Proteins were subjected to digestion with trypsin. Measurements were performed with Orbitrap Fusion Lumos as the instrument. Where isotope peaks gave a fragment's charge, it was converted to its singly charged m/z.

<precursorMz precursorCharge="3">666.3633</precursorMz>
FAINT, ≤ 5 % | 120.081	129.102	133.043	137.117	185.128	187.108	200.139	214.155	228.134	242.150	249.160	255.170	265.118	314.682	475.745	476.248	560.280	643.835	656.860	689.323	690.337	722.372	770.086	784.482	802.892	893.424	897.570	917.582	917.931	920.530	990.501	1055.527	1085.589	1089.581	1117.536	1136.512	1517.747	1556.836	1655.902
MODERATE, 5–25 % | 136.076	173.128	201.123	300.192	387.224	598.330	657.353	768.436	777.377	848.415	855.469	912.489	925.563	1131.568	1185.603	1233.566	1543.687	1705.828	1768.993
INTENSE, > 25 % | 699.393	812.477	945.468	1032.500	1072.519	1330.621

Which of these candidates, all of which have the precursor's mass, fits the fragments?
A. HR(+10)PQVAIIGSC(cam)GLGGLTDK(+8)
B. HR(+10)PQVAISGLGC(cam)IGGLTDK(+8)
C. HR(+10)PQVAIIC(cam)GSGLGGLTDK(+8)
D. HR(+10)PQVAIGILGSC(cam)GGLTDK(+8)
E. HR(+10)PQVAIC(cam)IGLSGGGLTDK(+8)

Answer: C (HR(+10)PQVAIIC(cam)GSGLGGLTDK(+8)). Matching the b and y ions to the spectrum gives 9 for A, 6 for B, 12 for C, 5 for D and 8 for E.

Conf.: 99%
Peak identities:
m/z 133.043: imm(C(cam))
m/z 137.117: y1-H2O
m/z 228.134: GLG internal
m/z 314.682: b5 2+
m/z 598.330: y6
m/z 643.835: b12 2+
m/z 699.393: b6
m/z 768.436: y8
m/z 784.482: a7
m/z 812.477: b7
m/z 855.469: y9
m/z 897.570: a8
m/z 912.489: y10
m/z 925.563: b8
m/z 1072.519: y11
m/z 1085.589: b9
m/z 1185.603: y12